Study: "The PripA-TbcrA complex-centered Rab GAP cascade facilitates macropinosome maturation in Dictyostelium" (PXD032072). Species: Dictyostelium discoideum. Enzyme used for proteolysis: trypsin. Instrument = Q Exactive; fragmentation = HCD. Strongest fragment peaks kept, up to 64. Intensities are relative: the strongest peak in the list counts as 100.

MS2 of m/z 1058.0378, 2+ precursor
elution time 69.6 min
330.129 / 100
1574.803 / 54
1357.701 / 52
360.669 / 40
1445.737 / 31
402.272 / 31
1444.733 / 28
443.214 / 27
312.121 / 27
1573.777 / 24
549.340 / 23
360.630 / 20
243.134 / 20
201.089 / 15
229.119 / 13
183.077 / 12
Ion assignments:
mz,ion
402.272,y4
549.340,y5
1357.701,y12
1444.733,y13
1573.777,y14
201.089,b2
330.129,b3
443.214,b4
183.077,b2-H2O
312.121,b3-H2O
229.119,VE internal
243.134,EL internal
1445.737,y13 iso1
Call: EAELVESSTDYQTLFAALK (fairly confident)
Backbone bonds with an ion: 8 of 18
From protein: Pyruvate kinase (pyk, Q54RF5)
Location: 354-372
Taxon: Dictyostelium discoideum